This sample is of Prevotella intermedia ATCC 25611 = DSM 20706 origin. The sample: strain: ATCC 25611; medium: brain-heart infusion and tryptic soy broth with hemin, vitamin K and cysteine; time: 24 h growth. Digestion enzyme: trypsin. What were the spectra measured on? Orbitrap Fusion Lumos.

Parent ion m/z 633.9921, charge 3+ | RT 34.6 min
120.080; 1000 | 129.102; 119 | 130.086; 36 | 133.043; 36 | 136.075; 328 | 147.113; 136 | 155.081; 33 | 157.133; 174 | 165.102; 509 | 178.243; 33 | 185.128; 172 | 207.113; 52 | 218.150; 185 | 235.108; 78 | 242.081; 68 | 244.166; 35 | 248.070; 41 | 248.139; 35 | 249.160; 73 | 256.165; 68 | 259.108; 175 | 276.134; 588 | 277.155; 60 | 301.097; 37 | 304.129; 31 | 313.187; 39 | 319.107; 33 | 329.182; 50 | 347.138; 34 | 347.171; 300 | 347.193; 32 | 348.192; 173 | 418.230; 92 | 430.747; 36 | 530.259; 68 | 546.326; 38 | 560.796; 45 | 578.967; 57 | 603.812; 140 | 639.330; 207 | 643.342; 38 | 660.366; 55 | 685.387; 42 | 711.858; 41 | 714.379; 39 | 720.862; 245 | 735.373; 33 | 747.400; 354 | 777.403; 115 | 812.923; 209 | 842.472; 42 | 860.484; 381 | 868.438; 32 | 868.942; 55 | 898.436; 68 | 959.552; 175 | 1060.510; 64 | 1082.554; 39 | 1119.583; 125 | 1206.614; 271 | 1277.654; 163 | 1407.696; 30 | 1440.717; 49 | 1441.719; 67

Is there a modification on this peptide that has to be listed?
Yes, the following: carbamidomethylation on C8.

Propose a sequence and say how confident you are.
FQALYASC(cam)VLSNKAEAK - 99%

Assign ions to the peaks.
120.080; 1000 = imm. F | 129.102; 119 = y(1)-H2O | 130.086; 36 = y(1)-NH3 | 133.043; 36 = imm. C(cam) | 136.075; 328 = imm. Y | 147.113; 136 = y(1) | 155.081; 33 = n/a | 157.133; 174 = n/a | 165.102; 509 = n/a | 178.243; 33 = n/a | 185.128; 172 = n/a | 207.113; 52 = int YA-CO | 218.150; 185 = y(2) | 235.108; 78 = int YA | 242.081; 68 = n/a | 244.166; 35 = n/a | 248.070; 41 = int SC(cam) | 248.139; 35 = a(2) | 249.160; 73 = int LY-CO | 256.165; 68 = n/a | 259.108; 175 = b(2)-NH3 | 276.134; 588 = b(2) | 277.155; 60 = int LY | 301.097; 37 = int ASC(cam)-H2O | 304.129; 31 = n/a | 313.187; 39 = int QAL | 319.107; 33 = int ASC(cam) | 329.182; 50 = y(3)-H2O | 347.138; 34 = int SC(cam)V | 347.171; 300 = b(3) | 347.193; 32 = y(3) | 348.192; 173 = int ALY | 418.230; 92 = y(4) | 430.747; 36 = y(8) 2+ | 530.259; 68 = n/a | 546.326; 38 = y(5) | 560.796; 45 = n/a | 578.967; 57 = n/a | 603.812; 140 = y(11) 2+ | 639.330; 207 = y(12) 2+ | 643.342; 38 = y(6)-NH3 | 660.366; 55 = y(6) | 685.387; 42 = n/a | 711.858; 41 = y(13)-H2O 2+ | 714.379; 39 = n/a | 720.862; 245 = y(13) 2+ | 735.373; 33 = n/a | 747.400; 354 = y(7) | 777.403; 115 = n/a | 812.923; 209 = y(15) 2+ | 842.472; 42 = y(8)-H2O | 860.484; 381 = y(8) | 868.438; 32 = n/a | 868.942; 55 = n/a | 898.436; 68 = n/a | 959.552; 175 = y(9) | 1060.510; 64 = n/a | 1082.554; 39 = n/a | 1119.583; 125 = y(10) | 1206.614; 271 = y(11) | 1277.654; 163 = y(12) | 1407.696; 30 = n/a | 1440.717; 49 = y(13) | 1441.719; 67 = y(13) 13C
Looks chimeric with: AIAIYDQM(ox)VVK (2+, m/z 633.84): 185.128 is b(2), 256.165 is b(3), 735.373 is y(6), 898.436 is y(7), 1082.554 is y(9)